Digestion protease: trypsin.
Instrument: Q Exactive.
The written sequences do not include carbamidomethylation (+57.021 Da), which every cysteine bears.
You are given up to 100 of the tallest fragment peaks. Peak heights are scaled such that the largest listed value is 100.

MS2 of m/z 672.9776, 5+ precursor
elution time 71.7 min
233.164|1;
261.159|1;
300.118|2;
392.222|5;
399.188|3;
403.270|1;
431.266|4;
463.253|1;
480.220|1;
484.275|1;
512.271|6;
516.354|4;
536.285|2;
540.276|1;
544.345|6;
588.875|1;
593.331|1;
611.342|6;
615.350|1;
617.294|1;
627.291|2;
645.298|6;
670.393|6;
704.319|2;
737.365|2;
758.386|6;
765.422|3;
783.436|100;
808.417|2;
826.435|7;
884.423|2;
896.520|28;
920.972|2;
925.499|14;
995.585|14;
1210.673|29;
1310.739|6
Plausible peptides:
- IFLGLPAAPGAAGSGFIPSDVLVSQVLPAINGSPK [toss-up, 60%]
Fragment matches: 233.164 (a2) | 261.159 (b2) | 300.118 (internal-PSD) | 392.222 (y8 2+) | 399.188 (internal-PSDV) | 403.270 (a4) | 431.266 (b4) | 512.271 (internal-PSDVL) | 516.354 (a5) | 540.276 (internal-PAINGS) | 544.345 (b5) | 611.342 (internal-PSDVLV) | 615.350 (y6) | 765.422 (y8-H2O) | 783.436 (y8) | 896.520 (y9) | 995.585 (y10) | 1210.673 (y12)